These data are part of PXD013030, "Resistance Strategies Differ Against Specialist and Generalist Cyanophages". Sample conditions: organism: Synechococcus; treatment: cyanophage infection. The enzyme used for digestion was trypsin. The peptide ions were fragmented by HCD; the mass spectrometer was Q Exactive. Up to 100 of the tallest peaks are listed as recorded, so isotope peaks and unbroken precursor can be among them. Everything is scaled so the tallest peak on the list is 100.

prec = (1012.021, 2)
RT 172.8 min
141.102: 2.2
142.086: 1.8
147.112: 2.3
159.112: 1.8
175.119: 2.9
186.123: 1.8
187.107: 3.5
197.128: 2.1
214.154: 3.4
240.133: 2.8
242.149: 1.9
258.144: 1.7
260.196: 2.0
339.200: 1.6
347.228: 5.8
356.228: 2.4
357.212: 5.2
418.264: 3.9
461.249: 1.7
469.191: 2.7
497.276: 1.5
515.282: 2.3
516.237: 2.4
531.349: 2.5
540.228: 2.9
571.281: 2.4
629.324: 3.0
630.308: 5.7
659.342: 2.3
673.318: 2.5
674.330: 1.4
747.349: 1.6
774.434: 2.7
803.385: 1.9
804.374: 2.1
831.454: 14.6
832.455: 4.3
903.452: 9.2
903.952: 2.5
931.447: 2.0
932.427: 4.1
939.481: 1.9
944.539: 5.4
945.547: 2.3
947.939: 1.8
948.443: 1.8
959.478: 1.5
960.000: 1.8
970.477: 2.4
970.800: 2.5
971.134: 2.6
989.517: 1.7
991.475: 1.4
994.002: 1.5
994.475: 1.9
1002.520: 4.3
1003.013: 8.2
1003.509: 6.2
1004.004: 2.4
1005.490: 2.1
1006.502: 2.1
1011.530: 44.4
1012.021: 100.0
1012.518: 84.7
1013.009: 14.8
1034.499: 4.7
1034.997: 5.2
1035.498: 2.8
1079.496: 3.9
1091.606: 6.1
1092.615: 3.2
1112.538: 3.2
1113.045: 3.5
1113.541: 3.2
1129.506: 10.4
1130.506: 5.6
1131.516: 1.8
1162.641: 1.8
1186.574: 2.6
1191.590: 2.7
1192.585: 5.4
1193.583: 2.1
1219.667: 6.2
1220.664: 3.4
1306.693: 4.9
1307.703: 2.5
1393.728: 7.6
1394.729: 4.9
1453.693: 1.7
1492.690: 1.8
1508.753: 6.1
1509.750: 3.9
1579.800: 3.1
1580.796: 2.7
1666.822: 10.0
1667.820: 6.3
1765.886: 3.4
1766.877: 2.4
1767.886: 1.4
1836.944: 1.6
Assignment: K[+58.0055]AVSADSSGAFIGGGELASLK 70%
Neutral mass: 2022.027 Da
Fragment annotation: 147.112 y1, 159.112 a1, 187.107 int VS, 240.133 b2-H2O, 258.144 b2, 260.196 y2, 339.200 b3-H2O, 347.228 y3, 357.212 b3, 418.264 y4, 497.276 b5-H2O, 515.282 b5, 531.349 y5, 630.308 b6, 673.318 b15-H2O^2, 774.434 y8, 803.385 b17^2, 804.374 b8, 831.454 y9, 832.455 y9 13C, 932.427 b10, 944.539 y10, 945.547 y10 13C, 1003.013 parent-H2O^2, 1003.509 parent-H2O^2 13C, 1004.004 parent-H2O^2 13C2, 1012.021 parent^2, 1012.518 parent^2 13C, 1079.496 b11, 1091.606 y11, 1092.615 y11 13C, 1162.641 y12, 1192.585 b12, 1193.583 b12 13C, 1219.667 y13, 1220.664 y13 13C, 1306.693 y14, 1307.703 y14 13C, 1393.728 y15, 1394.729 y15 13C, 1492.690 b16, 1508.753 y16, 1509.750 y16 13C, 1579.800 y17, 1580.796 y17 13C, 1666.822 y18, 1667.820 y18 13C, 1765.886 y19, 1766.877 y19 13C, 1767.886 y19 13C2, 1836.944 y20